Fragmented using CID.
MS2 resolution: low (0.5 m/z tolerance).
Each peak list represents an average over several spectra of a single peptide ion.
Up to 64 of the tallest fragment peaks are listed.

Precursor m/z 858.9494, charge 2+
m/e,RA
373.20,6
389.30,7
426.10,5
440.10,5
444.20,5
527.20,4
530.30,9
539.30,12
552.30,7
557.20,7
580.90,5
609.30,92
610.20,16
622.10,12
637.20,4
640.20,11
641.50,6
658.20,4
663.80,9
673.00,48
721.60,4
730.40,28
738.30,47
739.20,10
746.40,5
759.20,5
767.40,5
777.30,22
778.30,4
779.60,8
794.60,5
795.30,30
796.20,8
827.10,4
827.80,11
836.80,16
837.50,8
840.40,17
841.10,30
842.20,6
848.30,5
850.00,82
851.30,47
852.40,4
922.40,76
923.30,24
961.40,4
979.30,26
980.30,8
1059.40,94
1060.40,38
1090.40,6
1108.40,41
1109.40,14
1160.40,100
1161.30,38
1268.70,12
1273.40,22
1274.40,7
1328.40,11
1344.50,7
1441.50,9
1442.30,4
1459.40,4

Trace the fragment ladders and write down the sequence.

Precursor: m/z 858.9494; charge: 2+; neutral mass: 1715.884 Da.

From the C-terminus, the y series, with water plus one proton (19.018) as its origin:
y? 389.30: +370.28 = a gap (residues unknown)
y? 552.30: +163.00 = Y
y? 609.30: +57.00 = G
y? 738.30: +129.00 = E
y? 851.30: +113.00 = L/I
y? 922.40: +71.10 = A
y? 1059.40: +137.00 = H
y? 1160.40: +101.00 = T
y? 1273.40: +113.00 = L/I
y? 1344.50: +71.10 = A
Gap between the last y ion and the whole peptide (MH+): 372.39 = possibly W + W

b ladder as read from the N-terminus, with a proton (1.007) as the base:
b? 373.20: +372.19 = possibly W + W
b? 444.20: +71.00 = A
b? 557.20: +113.00 = L/I
b? 658.20: +101.00 = T
b? 795.30: +137.10 = H
b? 979.30: +184.00 = a gap, perhaps A + L/I, or P + S
b? 1108.40: +129.10 = E
b? 1328.40: +220.00 = a gap, perhaps G + Y
b? 1441.50: +113.10 = L/I
Beyond the last b ion, up to the whole peptide (MH+, less water): 257.38 = a gap, perhaps A + W, or E + K/Q, or R + T

That gives <372.19>ALTHALEGYL<257.38>; these steps do not settle the rest. L is written for L/I.

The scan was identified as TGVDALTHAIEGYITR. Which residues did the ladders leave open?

Gap 372.19 -> TGVD (372.164)
Gap 257.38 -> TR (257.149)
The whole peptide comes to 1715.884 Da, against 1715.884 measured.

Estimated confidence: confident
Annotated peaks: 373.20 [b4] | 389.30 [y3] | 426.10 [b5-H2O] | 444.20 [b5] | 530.30 [y9^2] | 539.30 [b6-H2O] | 552.30 [y4] | 557.20 [b6] | 580.90 [y10^2] | 609.30 [y5] | 610.20 [y5 M+1] | 637.20 [y11^2] | 640.20 [b7-H2O] | 658.20 [b7] | 663.80 [y12-H2O^2] | 673.00 [y12^2] | 730.40 [y13^2] | 738.30 [y6] | 739.20 [y6 M+1] | 777.30 [b8-H2O] | 778.30 [b8-H2O M+1] | 795.30 [b8] | 796.20 [b8 M+1] | 848.30 [b9-H2O] | 850.00 [p-H2O^2] | 851.30 [y7] | 852.40 [y7 M+1] | 922.40 [y8] | 923.30 [y8 M+1] | 961.40 [b10-H2O] | 979.30 [b10] | 980.30 [b10 M+1] | 1059.40 [y9] | 1060.40 [y9 M+1] | 1090.40 [b11-H2O] | 1108.40 [b11] | 1109.40 [b11 M+1] | 1160.40 [y10] | 1161.30 [y10 M+1] | 1273.40 [y11] | 1274.40 [y11 M+1] | 1328.40 [b13] | 1344.50 [y12] | 1441.50 [b14] | 1442.30 [b14 M+1]